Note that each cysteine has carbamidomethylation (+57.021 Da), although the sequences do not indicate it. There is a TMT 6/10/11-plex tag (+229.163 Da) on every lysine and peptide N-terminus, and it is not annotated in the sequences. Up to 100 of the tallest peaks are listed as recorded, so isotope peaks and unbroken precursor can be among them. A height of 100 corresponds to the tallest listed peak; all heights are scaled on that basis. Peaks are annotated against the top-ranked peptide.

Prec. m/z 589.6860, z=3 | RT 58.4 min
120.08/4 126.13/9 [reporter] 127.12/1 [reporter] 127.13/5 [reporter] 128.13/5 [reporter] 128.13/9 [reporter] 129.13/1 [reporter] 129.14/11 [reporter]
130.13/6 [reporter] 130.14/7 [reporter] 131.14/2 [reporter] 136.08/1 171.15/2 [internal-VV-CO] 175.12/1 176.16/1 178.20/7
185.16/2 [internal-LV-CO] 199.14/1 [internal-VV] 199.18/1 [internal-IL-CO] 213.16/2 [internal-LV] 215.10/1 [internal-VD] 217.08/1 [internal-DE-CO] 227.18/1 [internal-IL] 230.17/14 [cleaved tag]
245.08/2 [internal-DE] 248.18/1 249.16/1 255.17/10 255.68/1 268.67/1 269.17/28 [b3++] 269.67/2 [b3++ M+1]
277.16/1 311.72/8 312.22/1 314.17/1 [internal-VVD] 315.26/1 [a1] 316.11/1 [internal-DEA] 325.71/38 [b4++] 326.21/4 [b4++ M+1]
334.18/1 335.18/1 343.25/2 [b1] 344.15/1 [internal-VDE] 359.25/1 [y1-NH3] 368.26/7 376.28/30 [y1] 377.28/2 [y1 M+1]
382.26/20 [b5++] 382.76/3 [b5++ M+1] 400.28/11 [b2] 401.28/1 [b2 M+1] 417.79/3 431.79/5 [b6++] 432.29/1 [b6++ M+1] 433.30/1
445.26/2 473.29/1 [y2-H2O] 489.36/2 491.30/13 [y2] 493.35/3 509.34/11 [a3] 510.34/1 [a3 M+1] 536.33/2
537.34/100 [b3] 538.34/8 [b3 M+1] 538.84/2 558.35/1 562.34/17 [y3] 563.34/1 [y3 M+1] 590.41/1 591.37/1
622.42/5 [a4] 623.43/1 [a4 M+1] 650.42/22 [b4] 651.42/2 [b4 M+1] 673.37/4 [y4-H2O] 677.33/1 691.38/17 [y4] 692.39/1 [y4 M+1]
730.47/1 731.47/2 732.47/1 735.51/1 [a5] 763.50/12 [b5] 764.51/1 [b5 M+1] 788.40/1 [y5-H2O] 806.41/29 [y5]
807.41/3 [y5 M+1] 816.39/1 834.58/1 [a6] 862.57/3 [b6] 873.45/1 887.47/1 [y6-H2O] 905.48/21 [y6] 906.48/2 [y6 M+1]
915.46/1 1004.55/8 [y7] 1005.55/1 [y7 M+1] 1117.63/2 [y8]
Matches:
1. LGHILVVDEADK [confident]
Modifications: only the fixed ones
Formula: C74[13C]8H137N17[15N]2O23
Calculated monoisotopic mass: 1766.0344 Da
Matched intensity: 88%
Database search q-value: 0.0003
Protein match: von Willebrand factor A domain-containing protein 8 (Vwa8, Q8CC88)
Observed mass: 1766.036 Da
Order not fixed by the main ion series: none

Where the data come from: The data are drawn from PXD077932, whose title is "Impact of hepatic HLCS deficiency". Biological source: Mus musculus. Sample conditions: run type: fraction series; material: liver; genotype: Hlcs floxed; time: 24 h fasted; tmt mix: eGFP-injected control and iCre-injected Hlcs liver knockout; fraction: 8. Digestion: trypsin. Mass spectrometer Orbitrap Fusion Lumos, fragmentation HCD.